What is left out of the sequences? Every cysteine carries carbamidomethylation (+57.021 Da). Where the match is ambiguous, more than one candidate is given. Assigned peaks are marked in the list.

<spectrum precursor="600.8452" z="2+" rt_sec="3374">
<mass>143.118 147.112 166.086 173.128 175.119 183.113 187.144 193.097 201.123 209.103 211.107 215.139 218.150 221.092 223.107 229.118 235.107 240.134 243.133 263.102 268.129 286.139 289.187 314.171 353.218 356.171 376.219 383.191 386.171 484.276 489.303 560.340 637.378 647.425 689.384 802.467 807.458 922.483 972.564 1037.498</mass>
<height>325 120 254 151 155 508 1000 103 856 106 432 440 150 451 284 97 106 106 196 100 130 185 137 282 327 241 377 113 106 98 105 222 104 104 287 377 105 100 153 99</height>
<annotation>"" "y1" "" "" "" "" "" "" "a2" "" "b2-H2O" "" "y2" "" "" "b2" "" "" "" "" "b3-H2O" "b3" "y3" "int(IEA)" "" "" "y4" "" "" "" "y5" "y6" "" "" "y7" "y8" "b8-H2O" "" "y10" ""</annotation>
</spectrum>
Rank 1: EVGIIEAISAAK - confident
Mods: none; Elemental formula: C53H93N13O18; Precursor error: -0.3 ppm; Cleavages seen: 10 of 11; From protein: Tryptophan synthase (MMYC01_201507, A0A175WEK8); Protein's organism: Madurella mycetomatis; Residues the ladder does not order: E1-V2

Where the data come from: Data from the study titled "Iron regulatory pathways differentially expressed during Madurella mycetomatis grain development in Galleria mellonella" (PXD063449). In terms of species, the sample is from Madurella mycetomatis. Sample conditions: strain: MM55; material: mycelia; treatment: iron limitation; time: 7 days; medium: iron-deplete yeast nitrogen base with glucose and glutamine, pH 6.5; extract: SDS lysate, FASP tryptic digest. The proteins were cleaved with trypsin. Instrument: Q Exactive; fragmentation: HCD.